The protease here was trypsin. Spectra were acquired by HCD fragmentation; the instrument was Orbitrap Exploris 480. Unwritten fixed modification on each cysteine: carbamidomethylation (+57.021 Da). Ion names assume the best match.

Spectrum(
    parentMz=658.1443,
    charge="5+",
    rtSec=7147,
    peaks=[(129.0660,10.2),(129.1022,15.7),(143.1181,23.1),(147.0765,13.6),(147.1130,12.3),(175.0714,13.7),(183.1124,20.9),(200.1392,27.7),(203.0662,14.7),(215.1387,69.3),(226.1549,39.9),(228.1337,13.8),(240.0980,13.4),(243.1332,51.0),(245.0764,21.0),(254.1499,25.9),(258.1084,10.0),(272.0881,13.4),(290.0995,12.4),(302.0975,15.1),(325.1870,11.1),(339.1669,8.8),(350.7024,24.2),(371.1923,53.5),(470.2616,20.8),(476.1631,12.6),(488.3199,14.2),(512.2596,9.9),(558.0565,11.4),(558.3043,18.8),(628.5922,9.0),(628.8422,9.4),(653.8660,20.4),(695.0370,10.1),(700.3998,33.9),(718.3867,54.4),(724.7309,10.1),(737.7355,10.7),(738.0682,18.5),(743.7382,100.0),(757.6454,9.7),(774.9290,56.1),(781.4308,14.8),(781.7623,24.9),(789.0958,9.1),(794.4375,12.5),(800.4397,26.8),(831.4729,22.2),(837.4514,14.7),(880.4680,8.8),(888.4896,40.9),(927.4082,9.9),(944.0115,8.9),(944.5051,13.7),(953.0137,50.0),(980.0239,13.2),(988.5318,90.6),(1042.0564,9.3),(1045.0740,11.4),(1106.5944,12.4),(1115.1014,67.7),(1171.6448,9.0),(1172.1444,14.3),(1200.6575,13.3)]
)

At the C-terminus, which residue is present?
K (lysine).

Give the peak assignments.
129.10  y1-H2O
147.08  int(SS-CO)
147.11  y1
175.07  int(SS)
200.14  int(QV-CO)
203.07  int(SD)
215.14  a2
228.13  int(QV)
240.10  int(EQ-H2O)
243.13  b2
245.08  int(DE)
254.15  int(IGT[Dehydrated])
258.11  int(EQ)
272.09  int(SSD-H2O)
290.10  int(SSD)
302.10  int(DEG)
325.19  int(GT[Dehydrated]LA)
350.70  y6^2
371.19  b3
470.26  b4
488.32  y4
653.87  y11^2
700.40  y6
718.39  y12^2
724.73  y19^3
743.74  y20^3
774.93  y13^2
781.43  y21^3
781.76  y21^3 M+1
800.44  y22^3
831.47  y14^2
837.45  y7
888.49  y15^2
927.41  b9-H2O
944.01  y16-H2O^2
944.51  y16-NH3^2
953.01  y16^2
980.02  y17-NH3^2
988.53  y17^2
1045.07  y18^2
1106.59  y20-NH3^2
1115.10  y20^2
1171.64  y21^2
1172.14  y21^2 M+1

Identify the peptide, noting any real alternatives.
LEQVSSDEGIGT[Dehydrated]LAENLLEALREHPDVNKK [0.85]; else something unlisted [0.15]

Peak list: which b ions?
b2, b3 and b4.